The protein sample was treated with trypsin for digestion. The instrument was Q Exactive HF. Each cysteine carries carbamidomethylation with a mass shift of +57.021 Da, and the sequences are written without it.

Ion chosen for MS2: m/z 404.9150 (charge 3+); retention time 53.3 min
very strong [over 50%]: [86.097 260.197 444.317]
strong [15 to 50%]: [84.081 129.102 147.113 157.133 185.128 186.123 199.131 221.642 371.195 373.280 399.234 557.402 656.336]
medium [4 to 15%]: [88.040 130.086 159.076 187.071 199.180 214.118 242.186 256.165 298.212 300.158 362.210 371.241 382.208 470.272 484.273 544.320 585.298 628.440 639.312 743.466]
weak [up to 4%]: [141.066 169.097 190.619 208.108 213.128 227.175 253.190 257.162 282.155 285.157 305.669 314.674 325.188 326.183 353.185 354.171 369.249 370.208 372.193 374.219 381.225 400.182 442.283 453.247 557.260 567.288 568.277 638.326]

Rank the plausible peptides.
GKNVADAIAILK, 99%

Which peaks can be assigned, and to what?
imm K-NH3 84.081, imm L/I 86.097, imm D 88.040, y1-H2O 129.102, y1-NH3 130.086, y1 147.113, int(AI-CO) 157.133, int(AD-CO) 159.076, b2-NH3 169.097, int(AI) 185.128, b2 186.123, int(AD) 187.071, int(IL-CO) 199.180, int(NV) 214.118, int(IL) 227.175, y2-H2O 242.186, int(AIA) 256.165, y2 260.197, b3-H2O 282.155, int(NVA) 285.157, int(IAI) 298.212, int(AIAI) 369.249, int(ADAI) 371.195, a4 371.241, y3 373.280, b4-H2O 381.225, b4-NH3 382.208, b4 399.234, int(NVAD) 400.182, y4 444.317, b5-NH3 453.247, b5 470.272, y5 557.402, b6-H2O 567.288, b6-NH3 568.277, b6 585.298, y6 628.440, b7-H2O 638.326, b7-NH3 639.312, b7 656.336, y7 743.466